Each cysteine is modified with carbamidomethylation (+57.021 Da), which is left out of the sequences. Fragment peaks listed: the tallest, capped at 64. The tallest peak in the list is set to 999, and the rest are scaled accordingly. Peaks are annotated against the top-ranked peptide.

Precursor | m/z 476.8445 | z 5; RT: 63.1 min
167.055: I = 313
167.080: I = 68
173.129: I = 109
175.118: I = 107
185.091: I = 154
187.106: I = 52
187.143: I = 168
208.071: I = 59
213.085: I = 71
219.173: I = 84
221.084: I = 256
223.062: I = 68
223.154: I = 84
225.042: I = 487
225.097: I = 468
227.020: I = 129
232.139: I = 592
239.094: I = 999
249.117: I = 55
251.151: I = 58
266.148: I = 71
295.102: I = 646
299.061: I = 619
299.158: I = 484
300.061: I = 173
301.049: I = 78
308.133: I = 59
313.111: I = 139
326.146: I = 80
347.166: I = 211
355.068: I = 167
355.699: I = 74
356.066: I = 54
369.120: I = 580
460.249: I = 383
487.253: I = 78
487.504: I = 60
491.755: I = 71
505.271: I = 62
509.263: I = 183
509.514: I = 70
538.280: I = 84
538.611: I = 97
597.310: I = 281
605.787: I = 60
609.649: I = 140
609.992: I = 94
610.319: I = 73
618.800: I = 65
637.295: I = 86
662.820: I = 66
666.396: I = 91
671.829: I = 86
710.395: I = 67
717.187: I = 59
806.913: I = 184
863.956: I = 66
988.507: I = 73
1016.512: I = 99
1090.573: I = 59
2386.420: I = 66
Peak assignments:
175.118  y1
232.139  y2
347.166  y3
460.249  y4
597.310  y5
299.158  y5++
710.395  y6
355.699  y6++
505.271  y9++
806.913  y14++
538.280  y14+++
609.649  y16+++
213.085  b2-H2O
637.295  b6-H2O
308.133  int SHT-H2O
326.146  int SHT
538.611  y14+++ 13C
Top hit: ETVSHTLGQFRDEGLIHIDGR
How sure: 0.90
Calculated monoisotopic mass: 2379.1931 Da
Error: -2.9 ppm
Bonds covered: 9 of 20
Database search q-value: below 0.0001
Neutral mass: 2379.186 Da

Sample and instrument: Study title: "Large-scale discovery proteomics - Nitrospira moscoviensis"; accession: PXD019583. The sample analysed here came from Nitrospira moscoviensis. The sample: run type: fraction series; strain: M-1; genome: NZ_CP011801.1; material: cells; medium: NOB mineral salts medium with nitrite; setting: membrane bioreactor, steady state; extract: soluble protein fraction, high pH reversed-phase fractionated; fraction: high pH fraction 8. Digested with trypsin. The instrument in this experiment was Q Exactive.